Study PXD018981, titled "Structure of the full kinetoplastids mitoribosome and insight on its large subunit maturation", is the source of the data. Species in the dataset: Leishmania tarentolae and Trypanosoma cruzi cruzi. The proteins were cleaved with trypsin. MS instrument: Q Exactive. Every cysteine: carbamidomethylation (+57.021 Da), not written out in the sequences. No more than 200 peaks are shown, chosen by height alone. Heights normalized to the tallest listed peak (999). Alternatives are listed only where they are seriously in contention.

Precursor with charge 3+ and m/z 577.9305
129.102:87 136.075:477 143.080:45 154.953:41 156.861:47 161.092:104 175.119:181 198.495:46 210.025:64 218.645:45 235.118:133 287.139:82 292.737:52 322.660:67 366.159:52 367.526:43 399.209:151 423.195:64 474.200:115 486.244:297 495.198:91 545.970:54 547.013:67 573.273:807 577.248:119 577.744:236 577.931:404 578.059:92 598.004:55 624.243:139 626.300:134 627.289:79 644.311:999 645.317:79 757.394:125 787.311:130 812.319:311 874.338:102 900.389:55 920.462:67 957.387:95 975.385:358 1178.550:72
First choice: TSPHMEEYLASSSHR
Match probability: 0.99
Also possible: none
PTMs: none
Monoisotopic mass: 1730.7682 Da
Precursor mass error: +0.8 ppm
Matched intensity: 80%
Bond coverage: 9 of 14
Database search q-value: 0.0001
Neutral mass: 1730.770 Da
Order not shown by the fragments: T1-H4, S13-H14
Peak identities: 136.075 = imm Y | 161.092 = a2 | 175.119 = y1 | 235.118 = internal PH | 287.139 = y5^2+ | 322.660 = y6^2+ | 366.159 = internal PHM | 399.209 = y3 | 423.195 = b4 | 486.244 = y4 | 495.198 = internal PHME | 573.273 = y5 | 577.931 = parent^3+ | 624.243 = internal PHMEE | 626.300 = y6-H2O | 627.289 = y6-NH3 | 644.311 = y6 | 645.317 = y6 isotope | 757.394 = y7 | 787.311 = internal PHMEEY | 812.319 = b7 | 920.462 = y8 | 957.387 = b8-H2O | 975.385 = b8 | 1178.550 = y10